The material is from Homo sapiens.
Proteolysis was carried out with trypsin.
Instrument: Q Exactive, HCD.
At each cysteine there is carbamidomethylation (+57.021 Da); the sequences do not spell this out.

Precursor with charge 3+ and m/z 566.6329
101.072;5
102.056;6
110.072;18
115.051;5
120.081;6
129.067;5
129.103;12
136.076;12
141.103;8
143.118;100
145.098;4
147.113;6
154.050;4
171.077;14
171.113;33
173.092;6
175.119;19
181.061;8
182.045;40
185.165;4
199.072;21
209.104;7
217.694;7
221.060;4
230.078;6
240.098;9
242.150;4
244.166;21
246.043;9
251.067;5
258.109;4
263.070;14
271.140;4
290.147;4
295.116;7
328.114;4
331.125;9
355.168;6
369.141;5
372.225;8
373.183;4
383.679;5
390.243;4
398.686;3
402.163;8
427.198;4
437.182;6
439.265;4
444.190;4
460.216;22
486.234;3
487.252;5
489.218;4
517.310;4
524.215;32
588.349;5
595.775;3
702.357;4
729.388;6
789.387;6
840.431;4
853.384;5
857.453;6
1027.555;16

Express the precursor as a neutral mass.
With 1.00728 as the proton mass, (m/z − 1.00728) × 3 = 1696.877 Da.

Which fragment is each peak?
m/z 147.113: y1
m/z 244.166: y2
m/z 372.225: y4
m/z 487.252: y5
m/z 729.388: y6
m/z 857.453: y7
m/z 1027.555: y9
m/z 171.113: b2
m/z 242.150: b3
m/z 129.103: y1-H2O
m/z 143.118: a2
m/z 331.125: TND internal
m/z 402.163: ATND internal
m/z 486.234: QK(gg)D internal
m/z 101.072: immonium Q

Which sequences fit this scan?
1. GIATNDVGIQK(gg)DGAPK [0.99]

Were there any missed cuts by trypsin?
Missed sites: 0.

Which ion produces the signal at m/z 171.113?
m/z 171.113, ion b2, the first 2 residues (GI), charge 1+.

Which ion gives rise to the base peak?
It is a2 at m/z 143.118: the first 2 residues (GI), charge 1+, minus CO.

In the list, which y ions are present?
y1, y2, y4, y5, y6, y7 and y9.